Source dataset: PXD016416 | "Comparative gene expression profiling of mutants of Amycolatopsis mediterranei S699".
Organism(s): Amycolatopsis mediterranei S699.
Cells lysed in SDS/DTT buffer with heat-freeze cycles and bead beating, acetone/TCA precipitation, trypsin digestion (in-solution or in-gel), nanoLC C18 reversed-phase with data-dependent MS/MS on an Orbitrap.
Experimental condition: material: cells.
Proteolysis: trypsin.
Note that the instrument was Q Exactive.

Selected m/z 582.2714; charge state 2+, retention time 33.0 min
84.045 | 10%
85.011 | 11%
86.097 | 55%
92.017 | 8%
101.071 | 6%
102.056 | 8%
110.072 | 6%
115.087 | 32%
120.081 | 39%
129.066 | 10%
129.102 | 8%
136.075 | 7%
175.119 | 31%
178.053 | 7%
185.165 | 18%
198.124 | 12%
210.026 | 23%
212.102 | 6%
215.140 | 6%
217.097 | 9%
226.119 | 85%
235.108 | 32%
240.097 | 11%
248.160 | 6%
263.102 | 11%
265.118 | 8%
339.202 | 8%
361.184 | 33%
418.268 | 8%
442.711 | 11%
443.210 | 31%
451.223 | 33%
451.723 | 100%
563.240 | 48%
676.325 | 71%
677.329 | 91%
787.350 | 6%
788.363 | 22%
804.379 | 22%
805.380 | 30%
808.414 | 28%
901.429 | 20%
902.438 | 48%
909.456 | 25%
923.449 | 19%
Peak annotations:
* 175.119 = y1
* 361.184 = y3
* 563.240 = y5
* 676.325 = y6
* 804.379 = y7
* 901.429 = y8
* 451.223 = y8++
* 263.102 = b2
* 787.350 = y7-NH3
* 442.711 = y8-NH3++
* 235.108 = a2
* 339.202 = PQL internal
* 84.045 = immonium Q-NH3
* 86.097 = immonium L/I
* 101.071 = immonium Q
* 120.081 = immonium F
Proposed peptide: FDPQLSDADR, 99%
PTMs: none; Calculated mass: 1162.5255 Da; Matched intensity: 39%; Bond coverage: 6 of 9; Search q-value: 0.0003; From protein: Glutamate dehydrogenase (RAM_35035, A0A9R0UC81); Species: Amycolatopsis mediterranei; Measured neutral mass: 1162.528 Da